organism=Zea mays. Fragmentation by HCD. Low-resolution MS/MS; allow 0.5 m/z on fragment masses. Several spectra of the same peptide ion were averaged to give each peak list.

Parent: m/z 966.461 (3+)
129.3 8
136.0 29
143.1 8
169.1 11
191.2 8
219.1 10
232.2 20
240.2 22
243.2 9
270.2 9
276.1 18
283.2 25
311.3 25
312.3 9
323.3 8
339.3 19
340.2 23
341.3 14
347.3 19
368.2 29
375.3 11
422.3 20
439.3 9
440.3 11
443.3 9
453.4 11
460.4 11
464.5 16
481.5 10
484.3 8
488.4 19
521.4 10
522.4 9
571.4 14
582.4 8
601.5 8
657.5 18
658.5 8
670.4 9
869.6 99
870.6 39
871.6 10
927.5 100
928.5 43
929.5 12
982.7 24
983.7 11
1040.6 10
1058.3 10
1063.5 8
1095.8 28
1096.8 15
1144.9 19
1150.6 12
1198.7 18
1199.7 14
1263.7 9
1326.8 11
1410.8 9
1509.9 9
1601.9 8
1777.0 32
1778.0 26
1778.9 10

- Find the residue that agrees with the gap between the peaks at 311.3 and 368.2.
  The residue matching the gap of 56.9 is glycine (G), residue mass 57.0.

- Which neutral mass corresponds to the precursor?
  The value is 2896.361 Da, the product of (m/z − 1.00728) and 3.

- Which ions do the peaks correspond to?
  232.2,y2 +GR
347.3,y3 +D
484.3,y4 +H
571.4,y5 +S
670.4,y6 +V
927.5,y8 +PC(+57.02)
464.5,y8^2
1040.6,y9 +I
1198.7,y11 +GT
1326.8,y12 +Q
443.3,y12^3
1601.9,y14 +FQ
1144.9,y20^2
311.3,b2 +YF
368.2,b3 +G
283.2,a2
340.2,a3
582.4,a5
928.5,y8 isotope
1199.7,y11 isotope

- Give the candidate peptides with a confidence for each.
    YFGLEPNQVTFFQQGTIPC(+57.02)VSHDGR [0.99]

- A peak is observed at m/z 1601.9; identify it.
  The signal at m/z 1601.9 is annotated y14: the last 14 residues (FQQGTIPCVSHDGR), charge 1+.